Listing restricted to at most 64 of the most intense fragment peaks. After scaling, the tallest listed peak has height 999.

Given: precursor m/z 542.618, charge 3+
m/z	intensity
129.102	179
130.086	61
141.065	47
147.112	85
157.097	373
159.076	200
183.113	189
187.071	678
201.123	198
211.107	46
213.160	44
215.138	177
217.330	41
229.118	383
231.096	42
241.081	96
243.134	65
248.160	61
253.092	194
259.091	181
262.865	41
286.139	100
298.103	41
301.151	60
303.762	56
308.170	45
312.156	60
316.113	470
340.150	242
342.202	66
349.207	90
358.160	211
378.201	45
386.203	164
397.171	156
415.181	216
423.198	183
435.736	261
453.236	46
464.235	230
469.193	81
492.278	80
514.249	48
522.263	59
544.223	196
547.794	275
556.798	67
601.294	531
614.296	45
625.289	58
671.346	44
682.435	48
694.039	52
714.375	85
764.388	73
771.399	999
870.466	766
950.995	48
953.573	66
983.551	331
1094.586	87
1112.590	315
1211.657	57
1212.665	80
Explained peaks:
147.112: y1
248.160: y2
349.207: y3
464.235: y4
601.294: y5
301.151: y5++
714.375: y6
771.399: y7
386.203: y7++
870.466: y8
435.736: y8++
983.551: y9
492.278: y9++
1112.590: y10
556.798: y10++
1211.657: y11
157.097: b2
286.139: b3
415.181: b4
514.249: b5
130.086: y1-NH3
1094.586: y10-H2O
547.794: y10-H2O++
397.171: b4-H2O
129.102: a2
159.076: int GE-CO
187.071: int GE
201.123: int EV-CO
211.107: int EV-H2O
213.160: int IV
215.138: int EI-CO
229.118: int EV
231.096: int EE-CO
241.081: int EE-H2O
243.134: int EI
253.092: int HD
259.091: int EE
298.103: int GEE-H2O
308.170: int GIH
316.113: int GEE
340.150: int EEV-H2O
342.202: int VEI
358.160: int EEV
423.198: int GIHD
1212.665: y11 13C
Putative peptide: VGEEVEIVGIHDTTK
Confidence: 99%
Next best: n/a
PTMs: none; Elemental formula: C70H116N18O26; Theoretical neutral mass: 1624.8308 Da; Backbone bonds with an ion: 13 of 14; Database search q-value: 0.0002; Taxon: Candidatus Thiodictyon; Precursor neutral mass: 1624.832 Da; Order not shown by the fragments: V1-G2

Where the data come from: The biological material was derived from Candidatus Thiodictyon syntrophicum str. Cad16. Recorded for this sample: strain: Cad16T; genome: GCA_002813775.1; material: cells from in situ dialysis bag culture; medium: autotrophic Pfennig's medium II; setting: Lake Cadagno chemocline, in situ. Protease: trypsin. Tandem mass spectra were obtained on Q Exactive by means of HCD fragmentation.